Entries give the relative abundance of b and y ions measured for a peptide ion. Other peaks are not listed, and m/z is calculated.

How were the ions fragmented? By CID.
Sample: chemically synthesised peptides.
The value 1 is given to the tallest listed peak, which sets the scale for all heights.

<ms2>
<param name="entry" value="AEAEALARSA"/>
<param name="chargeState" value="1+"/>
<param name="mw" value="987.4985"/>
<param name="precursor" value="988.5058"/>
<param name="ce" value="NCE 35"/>
<masses>333.188 401.167 404.225 517.309 585.288 588.346 656.325 717.389 788.426 812.426 899.458 917.469</masses>
<heights>0.030 0.020 0.020 0.020 0.060 0.560 0.040 0.020 1.000 0.230 0.160 0.260</heights>
<ann>"y3" "b4" "y4" "y5" "b6" "y6" "b7" "y7" "y8" "b8" "b9" "y9"</ann>
</ms2>

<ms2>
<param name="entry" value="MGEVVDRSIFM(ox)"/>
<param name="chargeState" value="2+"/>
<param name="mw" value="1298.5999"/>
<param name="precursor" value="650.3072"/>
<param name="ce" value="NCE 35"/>
<masses>313.122 318.112 417.180 426.206 513.238 516.249 556.276 567.784 584.787 631.276 669.339 784.366 787.377 874.409 883.434 982.503 987.493 1111.545 1134.561 1168.567</masses>
<heights>0.520 0.160 0.160 0.040 0.060 0.100 0.030 0.040 0.040 0.040 0.110 0.510 0.120 0.090 0.610 0.160 1.000 0.020 0.490 0.030</heights>
<ann>"y2" "b3" "b4" "y3" "y4" "b5" "y9 2+" "b10 2+" "y10 2+" "b6" "y5" "y6" "b7" "b8" "y7" "y8" "b9" "y9" "b10" "y10"</ann>
</ms2>

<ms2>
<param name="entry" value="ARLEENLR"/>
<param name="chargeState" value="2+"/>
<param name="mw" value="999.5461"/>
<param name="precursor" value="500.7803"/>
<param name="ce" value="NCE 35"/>
<masses>175.119 228.146 288.203 300.161 330.669 341.230 357.182 387.211 402.246 413.725 465.262 470.272 531.289 599.315 660.331 713.358 773.415 826.442</masses>
<heights>0.778 0.222 0.167 0.019 0.037 0.093 0.056 0.056 0.667 0.056 0.148 0.833 0.704 0.704 0.481 0.815 1.000 0.981</heights>
<ann>"y1" "b2" "y2" "b5 2+" "y5 2+" "b3" "b6 2+" "y6 2+" "y3" "b7 2+" "y7 2+" "b4" "y4" "b5" "y5" "b6" "y6" "b7"</ann>
</ms2>

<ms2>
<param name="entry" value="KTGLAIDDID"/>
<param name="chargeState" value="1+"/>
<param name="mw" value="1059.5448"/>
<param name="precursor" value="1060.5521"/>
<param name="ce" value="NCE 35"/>
<masses>400.255 471.293 584.377 590.267 661.304 699.404 814.430 831.409 927.515 932.457</masses>
<heights>0.030 0.060 0.220 0.020 0.020 0.410 0.650 0.080 1.000 0.080</heights>
<ann>"b4" "b5" "b6" "y5" "y6" "b7" "b8" "y8" "b9" "y9"</ann>
</ms2>

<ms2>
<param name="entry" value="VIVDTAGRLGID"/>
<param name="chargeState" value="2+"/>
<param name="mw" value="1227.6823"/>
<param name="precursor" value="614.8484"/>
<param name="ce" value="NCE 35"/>
<masses>213.160 247.129 304.150 312.228 417.234 427.255 463.277 491.788 508.772 528.303 548.330 565.314 573.336 599.340 630.357 656.361 701.394 802.442 812.462 917.469 925.547 982.568 1016.537 1095.652</masses>
<heights>0.100 0.060 0.050 0.050 0.210 0.060 0.020 0.240 0.180 0.090 1.000 0.020 0.080 0.140 0.430 0.040 0.210 0.130 0.390 0.250 0.270 0.500 0.400 0.020</heights>
<ann>"b2" "y2" "y3" "b3" "y4" "b4" "b9 2+" "b10 2+" "y10 2+" "b5" "b11 2+" "y11 2+" "y5" "b6" "y6" "b7" "y7" "y8" "b8" "y9" "b9" "b10" "y10" "b11"</ann>
</ms2>

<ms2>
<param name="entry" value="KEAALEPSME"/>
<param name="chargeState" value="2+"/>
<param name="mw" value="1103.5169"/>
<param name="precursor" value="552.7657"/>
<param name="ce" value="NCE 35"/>
<masses>258.145 279.101 329.182 366.133 400.219 413.719 463.186 479.239 513.303 592.228 642.346 705.312 739.398 776.349 826.430 847.387 957.471</masses>
<heights>0.010 0.070 0.020 0.020 0.050 0.010 0.990 0.090 0.720 0.530 1.000 0.050 0.010 0.030 0.160 0.020 0.310</heights>
<ann>"b2" "y2" "b3" "y3" "b4" "b8 2+" "y4" "b9 2+" "b5" "y5" "b6" "y6" "b7" "y7" "b8" "y8" "b9"</ann>
</ms2>

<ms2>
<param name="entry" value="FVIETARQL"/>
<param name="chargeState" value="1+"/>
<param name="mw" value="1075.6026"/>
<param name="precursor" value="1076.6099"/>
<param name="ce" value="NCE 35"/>
<masses>360.228 416.262 487.299 489.271 588.346 590.318 661.356 717.389 817.457 830.473 929.541 945.515</masses>
<heights>0.050 0.020 0.080 0.060 0.740 0.080 0.050 0.050 1.000 0.100 0.070 0.560</heights>
<ann>"b3" "y3" "y4" "b4" "y5" "b5" "b6" "y6" "b7" "y7" "y8" "b8"</ann>
</ms2>

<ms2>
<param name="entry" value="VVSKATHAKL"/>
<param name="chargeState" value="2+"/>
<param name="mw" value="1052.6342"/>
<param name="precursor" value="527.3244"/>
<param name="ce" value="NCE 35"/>
<masses>199.144 260.197 286.176 331.234 362.211 397.730 414.271 428.256 461.777 468.293 477.790 485.308 569.341 586.356 640.378 723.415 768.473 794.452 855.505</masses>
<heights>0.060 0.060 0.010 0.060 0.080 0.010 0.010 0.390 1.000 0.060 0.120 0.020 0.070 0.040 0.130 0.130 0.030 0.210 0.360</heights>
<ann>"b2" "y2" "b3" "y3" "b7 2+" "b8 2+" "b4" "y8 2+" "b9 2+" "y4" "y9 2+" "b5" "y5" "b6" "y6" "b7" "y7" "b8" "y8"</ann>
</ms2>